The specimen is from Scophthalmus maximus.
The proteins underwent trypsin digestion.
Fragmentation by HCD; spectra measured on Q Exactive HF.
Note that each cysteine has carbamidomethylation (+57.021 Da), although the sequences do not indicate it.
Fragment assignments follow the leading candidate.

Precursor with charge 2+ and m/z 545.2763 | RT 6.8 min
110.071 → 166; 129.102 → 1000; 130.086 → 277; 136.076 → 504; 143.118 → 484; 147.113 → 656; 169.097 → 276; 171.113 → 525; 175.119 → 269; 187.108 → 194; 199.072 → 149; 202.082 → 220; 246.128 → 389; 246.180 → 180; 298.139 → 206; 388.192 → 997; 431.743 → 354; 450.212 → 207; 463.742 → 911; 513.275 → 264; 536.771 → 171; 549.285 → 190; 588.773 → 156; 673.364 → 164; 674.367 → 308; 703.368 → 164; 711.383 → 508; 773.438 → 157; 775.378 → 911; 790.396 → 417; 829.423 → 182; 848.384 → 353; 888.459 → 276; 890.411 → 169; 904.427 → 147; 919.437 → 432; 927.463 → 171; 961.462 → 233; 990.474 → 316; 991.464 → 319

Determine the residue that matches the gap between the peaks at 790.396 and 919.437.
The spacing of 129.041 matches glutamate (E), whose residue mass is 129.043.

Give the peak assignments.
y1 +K	147.11
y6	703.37
y7 +S	790.40
y8 +E	919.44
y9 +A	990.47
b2 +VA	171.11
y1-H2O	129.10
y1-NH3	130.09
a2	143.12

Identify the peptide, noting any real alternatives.
1) VAESAEELNK 99%

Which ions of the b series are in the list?
b2.